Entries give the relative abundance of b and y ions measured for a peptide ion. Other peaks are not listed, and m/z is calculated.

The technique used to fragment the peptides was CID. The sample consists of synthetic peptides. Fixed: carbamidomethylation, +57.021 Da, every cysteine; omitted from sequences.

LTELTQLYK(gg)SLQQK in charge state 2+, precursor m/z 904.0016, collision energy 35
275.171, 30 (y2)
344.182, 70 (b3)
403.230, 90 (y3)
457.266, 70 (b4)
504.777, 10 (y7++)
516.314, 150 (y4)
558.313, 50 (b5)
602.832, 30 (b9++)
603.346, 719 (y5)
625.349, 40 (y9++)
675.872, 80 (y10++)
686.372, 110 (b6)
732.414, 150 (y11++)
766.920, 20 (b12++)
796.936, 170 (y12++)
799.456, 170 (b7)
830.949, 70 (b13++)
845.484, 719 (y6)
847.460, 729 (y13++)
962.519, 160 (b8)
1008.547, 999 (y7)
1121.631, 500 (y8)
1204.657, 340 (b9)
1249.690, 300 (y9)
1291.689, 70 (b10)
1350.738, 310 (y10)
1404.773, 160 (b11)
1463.822, 40 (y11)
1532.832, 110 (b12)
1592.864, 10 (y12)
1660.891, 50 (b13)

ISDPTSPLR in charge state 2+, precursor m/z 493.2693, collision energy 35
175.119, 260 (y1)
201.123, 220 (b2)
287.171, 30 (y5++)
288.203, 50 (y2)
316.150, 290 (b3)
335.698, 320 (y6++)
385.256, 240 (y3)
393.211, 519 (y7++)
413.203, 50 (b4)
436.727, 330 (y8++)
472.288, 440 (y4)
514.251, 70 (b5)
573.336, 110 (y5)
601.283, 100 (b6)
670.388, 999 (y6)
698.336, 20 (b7)
785.415, 599 (y7)
811.420, 70 (b8)
872.447, 190 (y8)

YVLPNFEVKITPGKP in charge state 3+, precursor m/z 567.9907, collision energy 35
263.139, 130 (b2)
376.223, 40 (b3)
420.271, 10 (y8++)
663.874, 350 (y12++)
720.417, 999 (y13++)
769.951, 20 (y14++)
793.951, 40 (b14++)

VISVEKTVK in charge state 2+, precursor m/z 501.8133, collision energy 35
147.113, 20 (y1)
213.160, 160 (b2)
300.192, 40 (b3)
347.229, 30 (y3)
395.737, 500 (y7++)
428.761, 10 (b8++)
452.279, 230 (y8++)
475.324, 80 (y4)
528.303, 20 (b5)
604.366, 110 (y5)
656.398, 10 (b6)
703.435, 90 (y6)
757.445, 20 (b7)
790.467, 999 (y7)
856.514, 40 (b8)
903.551, 20 (y8)